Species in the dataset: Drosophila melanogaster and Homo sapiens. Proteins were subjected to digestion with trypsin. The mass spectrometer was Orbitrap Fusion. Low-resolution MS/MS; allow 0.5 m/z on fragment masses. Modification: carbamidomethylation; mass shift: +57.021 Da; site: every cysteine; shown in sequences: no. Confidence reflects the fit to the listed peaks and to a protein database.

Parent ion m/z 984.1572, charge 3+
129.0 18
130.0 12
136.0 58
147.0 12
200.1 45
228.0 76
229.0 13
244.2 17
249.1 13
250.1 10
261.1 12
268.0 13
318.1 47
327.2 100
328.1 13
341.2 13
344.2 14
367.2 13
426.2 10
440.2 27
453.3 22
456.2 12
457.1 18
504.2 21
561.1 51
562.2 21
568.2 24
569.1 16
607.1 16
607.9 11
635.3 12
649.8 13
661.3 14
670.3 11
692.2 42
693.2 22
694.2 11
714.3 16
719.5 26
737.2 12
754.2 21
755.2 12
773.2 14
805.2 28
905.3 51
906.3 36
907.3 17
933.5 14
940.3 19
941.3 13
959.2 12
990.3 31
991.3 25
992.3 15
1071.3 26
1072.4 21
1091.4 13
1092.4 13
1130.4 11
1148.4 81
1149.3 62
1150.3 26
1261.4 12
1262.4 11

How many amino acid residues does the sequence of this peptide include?
Residues: 27.

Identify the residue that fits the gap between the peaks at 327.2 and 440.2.
Gap 113.0: leucine or isoleucine (L/I), residue mass 113.1.

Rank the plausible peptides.
NIVLQWGEMPTSVAYIGTGQIMGWGNK
Reliability: firm

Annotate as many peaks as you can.
y1-18	129.0
Imm-Y	136.0
y1	147.0
a2	200.1
b2	228.0
y2	261.1
y3	318.1
b3	327.2
b4	440.2
y4	504.2
y5	561.1
y5 iso1	562.2
b5	568.2
y6	692.2
y6 iso1	693.2
b6-17	737.2
b6	754.2
b6 iso1	755.2
y7	805.2
b8 or y18(2+)	940.3
y9	990.3
y9 iso1	991.3
b9	1071.3
b9 iso1	1072.4
y10	1091.4
y11-18 or b21(2+)	1130.4
y11	1148.4
y11 iso1	1149.3
y12	1261.4
y12 iso1	1262.4

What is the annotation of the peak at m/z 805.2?
m/z 805.2, ion y7, the last 7 residues (IMGWGNK), charge 1+.